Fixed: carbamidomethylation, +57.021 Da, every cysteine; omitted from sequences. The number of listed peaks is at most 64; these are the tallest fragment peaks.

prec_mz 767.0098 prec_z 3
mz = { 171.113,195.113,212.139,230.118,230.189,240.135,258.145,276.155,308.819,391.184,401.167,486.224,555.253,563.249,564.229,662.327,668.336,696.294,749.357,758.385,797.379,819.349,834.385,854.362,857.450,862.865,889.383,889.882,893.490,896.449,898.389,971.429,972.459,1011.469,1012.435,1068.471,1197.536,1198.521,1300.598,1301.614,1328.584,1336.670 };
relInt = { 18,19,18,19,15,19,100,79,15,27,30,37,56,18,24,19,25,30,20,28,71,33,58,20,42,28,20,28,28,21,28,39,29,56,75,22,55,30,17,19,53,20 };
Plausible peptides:
  DRAPDLEVDGEMHGDSALDEK | secure
Theoretical neutral mass: 2298.0070 Da; Bonds covered: 13 of 20; Precursor neutral mass: 2298.008 Da
Peak labels: y2 = 276.155 | y3 = 391.184 | y6 = 662.327 | y8 = 834.385 | y9 = 971.429 | y9 2+ = 486.224 | b5 = 555.253 | b6 = 668.336 | b7 = 797.379 | b8 = 896.449 | b9 = 1011.469 | b11 = 1197.536 | b12 = 1328.584 | b15 2+ = 819.349 | b16 2+ = 862.865 | b17 2+ = 898.389 | b19 2+ = 1012.435 | y2-H2O = 258.145 | b16-NH3 2+ = 854.362 | b17-H2O 2+ = 889.383 | b17-NH3 2+ = 889.882 | internal EVDG = 401.167

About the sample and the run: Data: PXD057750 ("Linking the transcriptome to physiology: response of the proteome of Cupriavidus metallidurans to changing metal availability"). The analysed material came from Cupriavidus metallidurans CH34. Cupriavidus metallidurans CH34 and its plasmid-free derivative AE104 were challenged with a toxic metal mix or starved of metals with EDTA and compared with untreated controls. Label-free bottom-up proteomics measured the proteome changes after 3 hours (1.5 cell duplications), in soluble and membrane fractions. Sample conditions: medium: Tris-buffered mineral salt medium with sodium gluconate. Digestion of the proteins employed trypsin. The fragmentation method was HCD, and the measurements were made on Orbitrap Exploris 480.